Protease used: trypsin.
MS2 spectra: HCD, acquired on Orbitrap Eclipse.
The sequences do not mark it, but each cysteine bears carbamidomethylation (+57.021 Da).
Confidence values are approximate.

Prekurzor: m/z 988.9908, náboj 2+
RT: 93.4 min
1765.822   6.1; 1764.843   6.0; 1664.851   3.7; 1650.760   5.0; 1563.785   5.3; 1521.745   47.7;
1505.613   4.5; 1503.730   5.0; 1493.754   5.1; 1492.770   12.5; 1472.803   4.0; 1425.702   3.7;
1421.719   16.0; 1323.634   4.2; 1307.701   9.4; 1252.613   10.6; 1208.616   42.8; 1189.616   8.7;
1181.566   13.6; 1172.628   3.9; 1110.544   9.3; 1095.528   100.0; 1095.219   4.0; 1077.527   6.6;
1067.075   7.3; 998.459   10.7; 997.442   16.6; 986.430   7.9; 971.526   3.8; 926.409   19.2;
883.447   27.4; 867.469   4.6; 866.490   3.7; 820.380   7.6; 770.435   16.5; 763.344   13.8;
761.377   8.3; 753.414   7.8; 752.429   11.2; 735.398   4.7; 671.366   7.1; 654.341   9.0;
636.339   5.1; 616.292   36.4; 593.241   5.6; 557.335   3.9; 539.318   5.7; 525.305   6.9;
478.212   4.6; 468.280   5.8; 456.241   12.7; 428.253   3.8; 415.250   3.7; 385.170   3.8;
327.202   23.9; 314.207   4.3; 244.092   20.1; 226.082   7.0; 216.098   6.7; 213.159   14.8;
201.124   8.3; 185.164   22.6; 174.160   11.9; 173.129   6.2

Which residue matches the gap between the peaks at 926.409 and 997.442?
gap=71.033; residue=alanine (A); residue mass=71.037

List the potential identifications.
VINEPTAAALAYGLDKSED (prob. 0.99)

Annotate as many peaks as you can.
478.212 = y4, 593.241 = y5, 763.344 = y7, 926.409 = y8, 997.442 = y9, 1110.544 = y10, 1181.566 = y11, 1252.613 = y12, 1323.634 = y13, 1521.745 = y15, 761.377 = y15²⁺, 1650.760 = y16, 1764.843 = y17, 213.159 = b2, 327.202 = b3, 456.241 = b4, 654.341 = b6, 867.469 = b9, 1503.730 = y15-H2O, 636.339 = b6-H2O, 185.164 = a2, 428.253 = a4, 525.305 = internal-PTAAAL

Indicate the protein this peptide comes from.
Stress-70 protein, mitochondrial (HSPA9, O35501), residues 219 to 237; it is shared, with other genes numbering 2.